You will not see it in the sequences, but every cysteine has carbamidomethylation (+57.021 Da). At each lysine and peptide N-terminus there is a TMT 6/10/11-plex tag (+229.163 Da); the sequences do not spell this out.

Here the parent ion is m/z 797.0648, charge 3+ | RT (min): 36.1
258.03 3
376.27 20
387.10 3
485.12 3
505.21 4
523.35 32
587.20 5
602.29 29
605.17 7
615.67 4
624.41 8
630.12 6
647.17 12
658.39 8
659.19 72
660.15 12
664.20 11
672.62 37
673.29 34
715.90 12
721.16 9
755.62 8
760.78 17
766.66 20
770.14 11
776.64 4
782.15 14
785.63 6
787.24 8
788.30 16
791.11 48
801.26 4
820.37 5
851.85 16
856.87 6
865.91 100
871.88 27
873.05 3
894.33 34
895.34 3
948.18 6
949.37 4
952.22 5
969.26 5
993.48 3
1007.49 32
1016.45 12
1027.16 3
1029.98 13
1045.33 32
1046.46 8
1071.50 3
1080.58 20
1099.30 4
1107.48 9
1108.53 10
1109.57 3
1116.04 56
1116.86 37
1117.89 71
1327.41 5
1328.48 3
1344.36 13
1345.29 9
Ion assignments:
* 376.27 = y1
* 485.12 = b6²⁺
* 505.21 = y2
* 523.35 = y7²⁺
* 587.20 = b8²⁺
* 602.29 = y3
* 615.67 = b9²⁺
* 630.12 = b3-NH3
* 647.17 = b3
* 659.19 = y4
* 660.15 = y4 iso1
* 664.20 = b10-NH3²⁺ or b10-H2O²⁺
* 672.62 = b10²⁺
* 721.16 = b11²⁺
* 770.14 = y5-H2O
* 788.30 = y5
* 791.11 = parent-H2O³⁺
* 801.26 = b12²⁺
* 856.87 = b13-H2O²⁺
* 865.91 = b13²⁺
* 871.88 = y14²⁺
* 894.33 = b14²⁺
* 948.18 = y6
* 949.37 = y6 iso1
* 969.26 = b6
* 1007.49 = b16²⁺
* 1029.98 = y16²⁺
* 1045.33 = y7
* 1046.46 = y7 iso1
* 1344.36 = b10
* 1345.29 = b10 iso1
Rank 1: TCRPPQFGGNPCEGPEK (firm, 99%)
Elemental formula: C96[13C]8H163N27[15N]2O31S2; Share of listed intensity explained: 60%; Bond coverage: 12 of 16; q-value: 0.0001; Source protein: Adhesion G protein-coupled receptor B1 (Adgrb1, Q3UHD1); Residues: 435-451; Observed mass: 2388.173 Da

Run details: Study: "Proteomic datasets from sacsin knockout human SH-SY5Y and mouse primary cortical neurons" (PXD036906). organism=Mus musculus. Digestion protease: trypsin. The fragmentation method was CID. The fragment scans are low resolution (about ±0.5 m/z).